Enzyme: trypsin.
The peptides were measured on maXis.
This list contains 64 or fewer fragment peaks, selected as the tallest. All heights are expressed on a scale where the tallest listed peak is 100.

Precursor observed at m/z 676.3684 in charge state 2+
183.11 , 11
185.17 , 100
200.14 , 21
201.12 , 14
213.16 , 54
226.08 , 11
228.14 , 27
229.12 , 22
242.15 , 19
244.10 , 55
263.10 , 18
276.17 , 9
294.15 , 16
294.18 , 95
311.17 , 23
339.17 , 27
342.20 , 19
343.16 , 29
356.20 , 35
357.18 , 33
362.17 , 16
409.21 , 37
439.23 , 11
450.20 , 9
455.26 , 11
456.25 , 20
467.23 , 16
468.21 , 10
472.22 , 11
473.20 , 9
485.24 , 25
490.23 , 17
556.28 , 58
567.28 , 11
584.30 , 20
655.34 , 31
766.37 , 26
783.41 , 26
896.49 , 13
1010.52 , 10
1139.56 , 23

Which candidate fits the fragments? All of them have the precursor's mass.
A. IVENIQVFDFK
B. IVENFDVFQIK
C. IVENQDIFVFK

A: IVENIQVFDFK. The number of matched b and y ions is 11 for A, 6 for B and 8 for C.

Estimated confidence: confident, 99%
Ions assigned: 185.17 a2+, 200.14 internal-NI-CO, 201.12 internal-VE-CO, 213.16 b2+, 226.08 internal-EN-H2O, 228.14 internal-NI, 229.12 internal-VE, 242.15 internal-IQ, 244.10 internal-EN, 263.10 internal-FD, 276.17 y2-H2O+, 294.18 y2+, 339.17 internal-ENI-H2O, 342.20 b3+, 343.16 internal-VEN, 356.20 internal-NIQ, 357.18 internal-ENI, 362.17 internal-VFD, 409.21 y3+, 455.26 internal-NIQV, 456.25 b4+, 485.24 internal-ENIQ, 490.23 internal-QVFD, 556.28 y4+, 655.34 y5+, 766.37 y6-NH3+, 783.41 y6+, 896.49 y7+, 1010.52 y8+, 1139.56 y9+